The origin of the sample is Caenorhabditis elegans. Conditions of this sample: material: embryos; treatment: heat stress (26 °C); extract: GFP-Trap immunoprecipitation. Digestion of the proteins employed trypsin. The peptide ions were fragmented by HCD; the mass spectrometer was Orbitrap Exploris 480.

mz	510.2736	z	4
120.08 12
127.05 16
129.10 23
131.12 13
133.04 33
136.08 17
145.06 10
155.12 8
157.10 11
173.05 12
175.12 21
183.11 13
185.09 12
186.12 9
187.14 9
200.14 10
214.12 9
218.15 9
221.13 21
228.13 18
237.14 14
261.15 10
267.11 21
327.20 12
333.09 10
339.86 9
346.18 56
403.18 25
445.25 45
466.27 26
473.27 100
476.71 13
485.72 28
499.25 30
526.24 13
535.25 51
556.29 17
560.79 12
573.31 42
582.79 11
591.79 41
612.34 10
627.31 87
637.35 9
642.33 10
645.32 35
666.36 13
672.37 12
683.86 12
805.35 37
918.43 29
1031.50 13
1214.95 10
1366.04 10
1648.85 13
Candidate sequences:
  EHHPNFHAVLAIVQVGNR	99%
Precursor error: -0.2 ppm; Intensity explained: 47%; Bond coverage: 10 of 17; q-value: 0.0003; Order not shown by the fragments: E1-H2, H3-A8, G16-N17
Fragment matches: imm(F) at 120.08, int VG-CO at 129.10, int VG at 157.10, y1 at 175.12, int VQ-CO at 200.14, int VQ at 228.13, b2 at 267.11, int VQV at 327.20, y3 at 346.18, y4 at 445.25, b8-H2O(2+) at 476.71, b8(2+) at 485.72, b9-H2O(2+) at 526.24, b9(2+) at 535.25, y5-NH3 at 556.29, y5 at 573.31, b10-H2O(2+) at 582.79, b10(2+) at 591.79, b11(2+) at 627.31, y6 at 672.37, b12(2+) at 683.86